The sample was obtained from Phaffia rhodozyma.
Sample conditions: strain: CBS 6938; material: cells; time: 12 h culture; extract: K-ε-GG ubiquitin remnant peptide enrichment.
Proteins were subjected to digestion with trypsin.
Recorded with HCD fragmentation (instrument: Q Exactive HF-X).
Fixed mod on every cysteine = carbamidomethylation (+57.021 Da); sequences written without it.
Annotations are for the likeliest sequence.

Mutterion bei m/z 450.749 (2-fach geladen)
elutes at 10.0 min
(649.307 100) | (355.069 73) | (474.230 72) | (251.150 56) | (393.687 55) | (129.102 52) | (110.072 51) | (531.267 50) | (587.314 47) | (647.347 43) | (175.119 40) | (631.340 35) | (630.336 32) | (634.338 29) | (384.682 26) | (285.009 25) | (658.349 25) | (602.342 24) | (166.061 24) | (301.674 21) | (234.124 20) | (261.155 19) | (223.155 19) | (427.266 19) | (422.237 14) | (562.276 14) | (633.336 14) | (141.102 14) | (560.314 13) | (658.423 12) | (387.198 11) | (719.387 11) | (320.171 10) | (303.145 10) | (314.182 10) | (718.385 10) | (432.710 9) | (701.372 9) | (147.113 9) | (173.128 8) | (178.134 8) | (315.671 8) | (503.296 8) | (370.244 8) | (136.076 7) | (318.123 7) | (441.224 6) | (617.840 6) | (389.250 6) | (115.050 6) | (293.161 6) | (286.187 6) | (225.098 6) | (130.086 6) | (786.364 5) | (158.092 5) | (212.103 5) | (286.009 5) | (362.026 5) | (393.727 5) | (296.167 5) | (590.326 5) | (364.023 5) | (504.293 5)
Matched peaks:
| m/z | ion |
|---|---|
| 158.092 | y1-NH3 |
| 175.119 | y1 |
| 286.187 | a2 |
| 314.182 | b2 |
| 427.266 | b3 |
| 474.230 | y4 |
| 587.314 | y5 |
| 658.349 | y6 |
Candidate peptides:
* K[+114.0429]ALPSDR	very strong
PTMs: a diglycine remnant of ubiquitin on K1
Elemental formula: C37H65N13O13
Calculated monoisotopic mass: 899.4825 Da
Cleavages seen: 4 of 6
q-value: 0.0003
Source protein: 60s ribosomal protein L34 (A0A0F7SXS2)
Position in protein: 28-34
Organism: Phaffia rhodozyma
Observed mass: 899.483 Da
Residues whose order the peaks leave open: P4-D6